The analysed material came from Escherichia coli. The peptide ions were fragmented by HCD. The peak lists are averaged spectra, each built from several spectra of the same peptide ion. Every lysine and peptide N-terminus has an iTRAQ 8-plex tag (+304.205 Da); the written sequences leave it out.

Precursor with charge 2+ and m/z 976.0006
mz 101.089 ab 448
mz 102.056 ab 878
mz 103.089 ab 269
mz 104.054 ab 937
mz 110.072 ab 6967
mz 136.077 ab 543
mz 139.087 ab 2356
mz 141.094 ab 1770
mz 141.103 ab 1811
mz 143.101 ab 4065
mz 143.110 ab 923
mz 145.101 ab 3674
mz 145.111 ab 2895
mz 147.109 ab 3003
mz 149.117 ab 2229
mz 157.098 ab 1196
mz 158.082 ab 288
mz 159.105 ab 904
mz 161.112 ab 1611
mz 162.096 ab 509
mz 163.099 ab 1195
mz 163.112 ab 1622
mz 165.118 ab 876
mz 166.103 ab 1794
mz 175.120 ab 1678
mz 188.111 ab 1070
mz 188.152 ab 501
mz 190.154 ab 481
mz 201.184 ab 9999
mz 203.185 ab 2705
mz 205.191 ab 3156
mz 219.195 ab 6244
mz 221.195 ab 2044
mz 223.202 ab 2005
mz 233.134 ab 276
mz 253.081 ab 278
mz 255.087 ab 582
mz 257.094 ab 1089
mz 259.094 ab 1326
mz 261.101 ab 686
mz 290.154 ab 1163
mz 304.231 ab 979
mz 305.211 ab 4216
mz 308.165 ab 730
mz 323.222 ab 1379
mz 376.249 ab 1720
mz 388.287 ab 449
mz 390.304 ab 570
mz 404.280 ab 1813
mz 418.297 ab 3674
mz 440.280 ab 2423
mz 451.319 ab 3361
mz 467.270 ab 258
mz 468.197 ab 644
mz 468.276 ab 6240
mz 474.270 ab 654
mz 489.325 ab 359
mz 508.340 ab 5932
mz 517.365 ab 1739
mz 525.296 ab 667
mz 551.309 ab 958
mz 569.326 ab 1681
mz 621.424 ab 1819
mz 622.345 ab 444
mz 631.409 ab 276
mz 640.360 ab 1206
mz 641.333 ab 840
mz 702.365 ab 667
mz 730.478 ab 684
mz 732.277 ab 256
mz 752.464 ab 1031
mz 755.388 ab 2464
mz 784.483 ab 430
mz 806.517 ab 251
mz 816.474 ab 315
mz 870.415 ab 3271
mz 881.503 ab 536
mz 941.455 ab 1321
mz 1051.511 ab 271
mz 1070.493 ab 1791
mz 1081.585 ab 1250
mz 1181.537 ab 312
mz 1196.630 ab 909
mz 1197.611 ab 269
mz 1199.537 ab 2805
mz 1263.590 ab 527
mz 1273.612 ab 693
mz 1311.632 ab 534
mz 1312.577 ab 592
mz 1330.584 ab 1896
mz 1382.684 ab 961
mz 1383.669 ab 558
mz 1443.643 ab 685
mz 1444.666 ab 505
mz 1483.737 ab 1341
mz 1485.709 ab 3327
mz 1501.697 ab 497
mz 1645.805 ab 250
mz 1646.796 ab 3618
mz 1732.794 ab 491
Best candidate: YTADDAEEMIGK (0.99)
Theoretical neutral mass: 1949.9866 Da
Share of listed intensity explained: 32%
Source protein: Outer-membrane lipoprotein LolB (lolB, P61320)
Organism: Escherichia coli
What each peak is: 102.056 = imm E; 104.054 = imm M; 136.077 = imm Y; 305.211 = cleaved tag; 440.280 = a1; 451.319 = y1; 468.276 = b1; 508.340 = y2; 551.309 = b2-H2O; 569.326 = b2; 621.424 = y3; 622.345 = b3-H2O; 640.360 = b3; 752.464 = y4; 755.388 = b4; 870.415 = b5; 881.503 = y5; 941.455 = b6; 1070.493 = b7; 1081.585 = y7; 1181.537 = b8-H2O; 1199.537 = b8; 1311.632 = y9; 1312.577 = b9-H2O; 1330.584 = b9; 1382.684 = y10; 1383.669 = y10 isotope; 1483.737 = y11